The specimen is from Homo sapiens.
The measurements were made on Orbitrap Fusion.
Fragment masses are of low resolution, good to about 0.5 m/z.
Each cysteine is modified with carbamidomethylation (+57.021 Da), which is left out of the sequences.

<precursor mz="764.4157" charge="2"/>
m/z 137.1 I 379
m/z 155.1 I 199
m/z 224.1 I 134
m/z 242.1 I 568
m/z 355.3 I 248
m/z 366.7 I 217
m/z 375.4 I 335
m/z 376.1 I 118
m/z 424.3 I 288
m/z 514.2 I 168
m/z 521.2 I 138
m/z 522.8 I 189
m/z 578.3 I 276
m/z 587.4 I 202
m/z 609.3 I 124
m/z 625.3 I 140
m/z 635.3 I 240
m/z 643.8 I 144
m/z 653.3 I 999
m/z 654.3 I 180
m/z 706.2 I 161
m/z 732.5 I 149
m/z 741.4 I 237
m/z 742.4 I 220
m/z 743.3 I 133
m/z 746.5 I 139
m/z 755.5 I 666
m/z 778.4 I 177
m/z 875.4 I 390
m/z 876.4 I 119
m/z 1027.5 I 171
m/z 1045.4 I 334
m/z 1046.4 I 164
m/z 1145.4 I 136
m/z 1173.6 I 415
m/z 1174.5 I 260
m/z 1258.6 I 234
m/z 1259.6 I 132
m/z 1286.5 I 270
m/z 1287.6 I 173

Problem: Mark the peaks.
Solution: 137.1 y1-H2O | 155.1 y1 | 224.1 y2-H2O | 242.1 y2 | 355.3 y3 | 424.3 b8++ | 587.4 b11++ | 625.3 a6 | 635.3 b6-H2O | 643.8 b12++ | 653.3 b6 | 654.3 b6 iso1 | 755.5 p-H2O++ | 778.4 y7 | 875.4 y8 | 876.4 y8 iso1 | 1027.5 b10-H2O | 1045.4 b10 | 1046.4 b10 iso1 | 1173.6 b11 | 1174.5 b11 iso1 | 1258.6 a12 | 1286.5 b12 | 1287.6 b12 iso1

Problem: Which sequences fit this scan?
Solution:
1) R[Label:13C(6)15N(4)]PSNSTPPPTQLSK[Label:13C(6)15N(2)]	0.99

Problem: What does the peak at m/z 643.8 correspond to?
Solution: Assignment for m/z 643.8: b12++, i.e. the first 12 residues (RPSNSTPPPTQL), charge 2+.

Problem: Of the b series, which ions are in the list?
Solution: b6, b8, b10, b11 and b12.